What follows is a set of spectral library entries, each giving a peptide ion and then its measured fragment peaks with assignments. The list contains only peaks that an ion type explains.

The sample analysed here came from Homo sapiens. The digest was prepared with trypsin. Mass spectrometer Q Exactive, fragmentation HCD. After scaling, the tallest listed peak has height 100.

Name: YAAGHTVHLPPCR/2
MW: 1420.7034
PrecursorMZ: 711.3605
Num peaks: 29
110.072 28 H immonium
129.066 14 internal-AG
136.075 32 Y immonium
167.093 4 internal-GH-CO
175.119 26 y1+
195.089 7 internal-GH
207.112 16 a2+
235.106 12 b2+
239.114 5 internal-HT
251.150 6 internal-HL
358.153 4 y3-NH3+
375.179 8 y3+
454.225 5 y4-H2O+
455.206 19 y4-NH3+
472.232 100 y4+
500.224 7 b5+
521.273 7 y9-H2O++
530.276 5 y9++
583.258 6 b6-H2O+
585.317 23 y5+
601.274 8 b6+
682.333 8 b7-H2O+
722.380 27 y6+
809.404 4 a8+
821.447 20 y7+
837.400 9 b8+
922.493 29 y8+
950.479 4 b9+
1116.566 5 y10+
Match probability: 0.99

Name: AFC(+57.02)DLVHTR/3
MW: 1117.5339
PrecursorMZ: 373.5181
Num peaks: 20
86.097 30 L/I immonium
110.072 11 H immonium
120.081 100 F immonium
175.119 13 y1+
191.117 3 a2+
198.111 2 y3-H2O++
201.123 5 internal-DL-CO
207.116 5 y3++
229.118 2 internal-DL
237.134 4 internal-VH
239.113 2 internal-HT
256.650 3 y4++
276.166 7 y2+
370.707 2 y6++
395.214 3 y3-H2O+
396.197 3 y3-NH3+
413.225 20 y3+
512.293 15 y4+
625.380 8 y5+
740.405 6 y6+
Match probability: 0.99

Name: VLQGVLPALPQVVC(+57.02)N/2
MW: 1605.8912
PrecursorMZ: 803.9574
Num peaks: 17
133.043 33 C(cam) immonium
185.165 33 a2+
213.160 26 b2+
275.080 31 y2-H2O+
276.064 21 y2-NH3+
293.091 100 y2+
341.218 13 b3+
370.247 15 a4+
381.213 16 b4-NH3+
398.239 41 b4+
469.313 23 a5+
480.278 19 b5-NH3+
497.309 24 b5+
610.396 13 b6+
716.341 38 y6+
778.485 13 b8+
891.571 14 b9+
Match probability: 0.99

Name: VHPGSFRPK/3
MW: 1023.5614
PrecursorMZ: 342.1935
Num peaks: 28
72.082 36 V immonium
84.081 31 K-NH3 immonium
110.072 100 H immonium
112.087 7 R-NH3 immonium
120.081 11 F immonium
127.087 12 internal-PG-CO
129.102 22 y1-H2O+
130.086 5 y1-NH3+
147.113 6 y1+
155.081 17 internal-PG
209.139 21 a2+
226.155 9 y2-H2O+
235.119 4 internal-HP
237.134 48 b2+
242.113 4 internal-PGS
244.165 17 y2+
309.174 3 y5-NH3++
391.211 5 b4+
394.723 15 y7++
400.265 4 y3+
448.229 11 internal-GSFR
545.282 6 internal-PGSFR
547.335 5 y4+
634.368 17 y5+
673.379 5 y6-H2O+
674.369 8 y6-NH3+
691.391 62 y6+
788.444 4 y7+
Match probability: 0.99